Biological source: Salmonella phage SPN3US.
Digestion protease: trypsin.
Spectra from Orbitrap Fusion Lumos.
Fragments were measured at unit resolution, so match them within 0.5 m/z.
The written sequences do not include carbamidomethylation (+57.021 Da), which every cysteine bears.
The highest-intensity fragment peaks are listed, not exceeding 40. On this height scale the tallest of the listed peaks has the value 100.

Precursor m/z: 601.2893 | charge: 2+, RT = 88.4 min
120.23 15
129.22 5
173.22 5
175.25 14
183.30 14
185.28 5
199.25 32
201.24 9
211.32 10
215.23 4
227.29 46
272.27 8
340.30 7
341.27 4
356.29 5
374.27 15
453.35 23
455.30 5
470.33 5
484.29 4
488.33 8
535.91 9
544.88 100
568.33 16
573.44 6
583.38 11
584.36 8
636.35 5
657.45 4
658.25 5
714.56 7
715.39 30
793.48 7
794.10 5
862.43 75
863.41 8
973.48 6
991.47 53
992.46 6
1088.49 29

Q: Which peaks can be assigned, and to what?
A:
175.25,y1
453.35,y3
568.33,y4
715.39,y5
862.43,y6
991.47,y7
1088.49,y8
544.88,y8 2+
211.32,b2
340.30,b3
973.48,y7-H2O
535.91,y8-H2O 2+
470.33,b4-NH3
183.30,a2
120.23,imm F
863.41,y6 M+1
992.46,y7 M+1

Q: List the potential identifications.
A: IPEFFDFMR
Assignment confidence: almost certain, 99%

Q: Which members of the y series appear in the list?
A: y1, y3, y4, y5, y6, y7 and y8.

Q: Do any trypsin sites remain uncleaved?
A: The peptide contains none.